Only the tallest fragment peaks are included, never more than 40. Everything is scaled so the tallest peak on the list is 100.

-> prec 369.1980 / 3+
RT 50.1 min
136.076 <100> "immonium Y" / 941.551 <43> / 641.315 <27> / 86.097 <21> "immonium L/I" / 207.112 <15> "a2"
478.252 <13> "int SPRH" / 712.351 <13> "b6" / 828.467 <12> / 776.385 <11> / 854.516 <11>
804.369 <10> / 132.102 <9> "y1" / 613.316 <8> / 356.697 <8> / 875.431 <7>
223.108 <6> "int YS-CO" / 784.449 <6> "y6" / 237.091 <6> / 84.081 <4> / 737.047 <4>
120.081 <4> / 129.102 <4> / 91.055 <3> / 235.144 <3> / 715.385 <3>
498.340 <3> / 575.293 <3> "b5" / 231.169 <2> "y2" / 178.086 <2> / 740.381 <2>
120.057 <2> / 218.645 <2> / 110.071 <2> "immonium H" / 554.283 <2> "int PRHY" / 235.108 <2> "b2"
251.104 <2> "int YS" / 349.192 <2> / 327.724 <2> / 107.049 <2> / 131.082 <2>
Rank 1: AYSPRHYVI
Estimated probability: 99%
Elemental formula: C52H76N14O13 | Monoisotopic mass: 1104.5716 Da | Source protein: UDP-N-acetylglucosamine transferase subunit ALG14 (ALG14, Q96F25) | Residues: 62-70 | Protein's organism: Homo sapiens

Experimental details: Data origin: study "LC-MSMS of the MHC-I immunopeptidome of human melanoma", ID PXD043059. The biological source of the sample is Homo sapiens. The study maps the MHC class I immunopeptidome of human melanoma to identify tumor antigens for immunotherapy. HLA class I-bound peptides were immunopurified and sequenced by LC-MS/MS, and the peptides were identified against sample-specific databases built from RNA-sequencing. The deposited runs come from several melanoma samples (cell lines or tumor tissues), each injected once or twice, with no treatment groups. Enzyme field: none; sample not digested. Measured on orbitrap.